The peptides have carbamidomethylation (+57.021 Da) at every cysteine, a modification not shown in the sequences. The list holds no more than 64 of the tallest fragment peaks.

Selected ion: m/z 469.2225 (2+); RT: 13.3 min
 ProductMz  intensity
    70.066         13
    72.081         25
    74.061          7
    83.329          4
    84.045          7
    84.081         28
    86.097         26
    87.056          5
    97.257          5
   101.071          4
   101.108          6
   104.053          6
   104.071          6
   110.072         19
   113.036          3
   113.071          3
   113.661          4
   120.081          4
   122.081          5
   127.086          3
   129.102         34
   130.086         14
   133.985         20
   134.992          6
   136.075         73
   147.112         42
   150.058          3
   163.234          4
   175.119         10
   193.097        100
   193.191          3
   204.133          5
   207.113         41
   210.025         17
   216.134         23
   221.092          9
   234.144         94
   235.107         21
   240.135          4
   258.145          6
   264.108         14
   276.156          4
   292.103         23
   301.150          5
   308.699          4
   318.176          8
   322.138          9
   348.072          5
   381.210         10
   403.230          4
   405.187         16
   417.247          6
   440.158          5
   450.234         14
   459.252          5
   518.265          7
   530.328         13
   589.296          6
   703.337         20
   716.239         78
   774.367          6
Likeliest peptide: YANADVER [99%]
Modifications: none
Formula: C39H60N12O15
Monoisotopic mass: 936.4301 Da
Error: +0.4 ppm
Bonds covered: 5 of 7
Observed mass: 936.430 Da
Order not fixed by the main ion series: A4-D5, V6-E7
Ion assignments:
- imm(Y), 136.075
- a2+, 207.113
- imm(V), 72.081
- b2+, 235.107
- y6+, 703.337
- y1+, 175.119
- imm(E-H2O), 84.045
- y5+, 589.296
- y7+, 774.367
- imm(N), 87.056
- y3+, 403.230

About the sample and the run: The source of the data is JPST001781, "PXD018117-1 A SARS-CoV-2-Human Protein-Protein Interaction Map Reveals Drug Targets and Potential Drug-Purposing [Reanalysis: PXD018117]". The protein sample was treated with trypsin for digestion. Measured on Q Exactive Plus.